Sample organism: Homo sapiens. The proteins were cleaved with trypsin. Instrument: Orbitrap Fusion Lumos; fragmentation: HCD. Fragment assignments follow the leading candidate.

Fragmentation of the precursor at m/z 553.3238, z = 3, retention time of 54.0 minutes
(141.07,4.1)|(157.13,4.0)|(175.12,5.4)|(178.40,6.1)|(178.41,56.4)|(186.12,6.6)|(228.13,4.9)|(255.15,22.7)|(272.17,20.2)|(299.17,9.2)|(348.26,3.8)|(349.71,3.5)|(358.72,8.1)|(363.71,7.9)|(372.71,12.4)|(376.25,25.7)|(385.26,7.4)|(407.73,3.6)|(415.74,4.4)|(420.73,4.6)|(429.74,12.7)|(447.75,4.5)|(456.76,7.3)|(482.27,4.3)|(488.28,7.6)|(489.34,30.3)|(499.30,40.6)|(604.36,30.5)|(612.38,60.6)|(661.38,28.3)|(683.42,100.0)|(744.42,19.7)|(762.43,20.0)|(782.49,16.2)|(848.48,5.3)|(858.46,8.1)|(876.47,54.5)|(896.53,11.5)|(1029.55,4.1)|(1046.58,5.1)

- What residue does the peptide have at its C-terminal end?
  Residue: arginine (R).

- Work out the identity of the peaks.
  175.12: y1, 272.17: y2, 385.26: y3, 499.30: y4, 612.38: y5, 683.42: y6, 782.49: y7, 896.53: y8, 376.25: b1, 489.34: b2, 604.36: b3, 661.38: b4, 762.43: b5, 876.47: b6, 1046.58: b8, 255.15: y2-NH3, 482.27: y4-NH3, 744.42: b5-H2O, 858.46: b6-H2O, 1029.55: b8-NH3, 348.26: a1, 848.48: a6, 228.13: internal-IN, 299.17: internal-AIN

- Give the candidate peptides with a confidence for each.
  [+304.2071]-ALDGTNVAINIPR 0.99

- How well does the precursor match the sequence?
  With a calculated m/z of 553.3234, the error comes to +0.7 ppm.

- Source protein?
  HAUS augmin-like complex subunit 6 (HAUS6, Q7Z4H7), residues 266 to 278.

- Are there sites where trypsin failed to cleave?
  It has none.

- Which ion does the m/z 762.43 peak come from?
  Peak at m/z 762.43, assigned b5: the first 5 residues (ALDGT), charge 1+.